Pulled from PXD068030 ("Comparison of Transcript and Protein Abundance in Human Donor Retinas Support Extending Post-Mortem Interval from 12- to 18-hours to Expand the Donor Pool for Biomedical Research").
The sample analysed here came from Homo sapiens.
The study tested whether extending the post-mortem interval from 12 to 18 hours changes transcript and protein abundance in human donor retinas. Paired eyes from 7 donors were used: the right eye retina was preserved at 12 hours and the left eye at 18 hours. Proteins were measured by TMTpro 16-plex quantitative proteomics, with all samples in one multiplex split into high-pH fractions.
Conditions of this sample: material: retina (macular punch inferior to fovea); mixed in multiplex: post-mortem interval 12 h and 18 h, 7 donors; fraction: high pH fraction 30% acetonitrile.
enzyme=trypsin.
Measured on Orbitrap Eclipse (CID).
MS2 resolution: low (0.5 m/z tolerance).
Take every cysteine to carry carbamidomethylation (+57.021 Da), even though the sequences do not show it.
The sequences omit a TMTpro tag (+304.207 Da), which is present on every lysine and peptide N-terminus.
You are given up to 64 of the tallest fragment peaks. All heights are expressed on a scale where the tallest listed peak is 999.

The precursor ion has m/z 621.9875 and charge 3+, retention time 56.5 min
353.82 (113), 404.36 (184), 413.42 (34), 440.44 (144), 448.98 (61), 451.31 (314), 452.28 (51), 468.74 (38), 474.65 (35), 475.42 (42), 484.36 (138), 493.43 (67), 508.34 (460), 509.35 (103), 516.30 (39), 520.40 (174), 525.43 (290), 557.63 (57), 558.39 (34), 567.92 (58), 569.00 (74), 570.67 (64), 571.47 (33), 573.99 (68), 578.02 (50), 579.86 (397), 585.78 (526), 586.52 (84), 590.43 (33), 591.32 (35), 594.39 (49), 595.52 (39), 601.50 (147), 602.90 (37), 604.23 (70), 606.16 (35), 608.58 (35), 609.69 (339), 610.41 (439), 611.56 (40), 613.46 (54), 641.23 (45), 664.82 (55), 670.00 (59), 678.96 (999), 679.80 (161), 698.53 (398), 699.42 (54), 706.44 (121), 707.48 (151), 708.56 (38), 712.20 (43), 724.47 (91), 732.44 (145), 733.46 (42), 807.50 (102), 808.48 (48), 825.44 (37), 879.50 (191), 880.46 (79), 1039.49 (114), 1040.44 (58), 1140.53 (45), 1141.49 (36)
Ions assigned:
451.31	y1
508.34	y2
724.47	y4
825.44	y5
413.42	y5++
493.43	y6++
732.44	b3
879.50	b4
440.44	b4++
1039.49	b5
520.40	b5++
1140.53	b6
678.96	b8++
707.48	b9++
706.44	y4-H2O
807.50	y5-H2O
404.36	y5-H2O++
484.36	y6-H2O++
698.53	b9-H2O++
452.28	y1 isotope
509.35	y2 isotope
733.46	b3 isotope
880.46	b4 isotope
1040.44	b5 isotope
1141.49	b6 isotope
Possible sequences:
1. TYYFCTDTGK | confident, 99%
Mods: only the fixed ones
Theoretical neutral mass: 1862.9370 Da
Precursor error: +2.0 ppm
Backbone bonds with an ion: 6 of 9
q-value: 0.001
Organism: Homo sapiens